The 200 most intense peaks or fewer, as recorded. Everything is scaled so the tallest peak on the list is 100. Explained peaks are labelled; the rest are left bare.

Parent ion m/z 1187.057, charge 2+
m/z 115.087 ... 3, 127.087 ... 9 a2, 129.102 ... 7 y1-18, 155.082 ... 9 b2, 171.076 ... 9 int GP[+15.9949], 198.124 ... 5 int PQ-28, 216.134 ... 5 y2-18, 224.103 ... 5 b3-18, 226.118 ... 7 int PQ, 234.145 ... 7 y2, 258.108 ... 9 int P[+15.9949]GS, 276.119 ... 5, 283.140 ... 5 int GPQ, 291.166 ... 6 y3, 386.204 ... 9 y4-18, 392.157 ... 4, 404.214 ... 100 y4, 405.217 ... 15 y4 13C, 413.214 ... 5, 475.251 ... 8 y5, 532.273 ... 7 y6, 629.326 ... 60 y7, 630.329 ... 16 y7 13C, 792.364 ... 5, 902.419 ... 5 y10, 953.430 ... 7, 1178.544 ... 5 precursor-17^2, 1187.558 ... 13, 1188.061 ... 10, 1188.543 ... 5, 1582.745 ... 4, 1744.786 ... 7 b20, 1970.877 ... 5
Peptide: GPSGPQGP[+15.9949]GGPP[+15.9949]GPKGNSGEPGAP[+15.9949]GSK
Est. probability: 10%
Lower-ranked matches: GPSGPQGPGGP[+15.9949]P[+15.9949]GPKGNSGEPGAP[+15.9949]GSK (10%); GPSGPQGPGGPP[+15.9949]GP[+15.9949]KGNSGEPGAP[+15.9949]GSK (10%); none of these (70%)
The site of the modification is ambiguous.

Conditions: The sample analysed here came from Homo sapiens. Laser capture microdissection of IFM or fascicle from 8 µm longitudinal sections, in-solution tryptic digestion, nanoLC (Ultimate 3000) on Q Exactive Orbitrap MS/MS. Enzymatic digestion was performed using trypsin. Spectrometer: Q Exactive.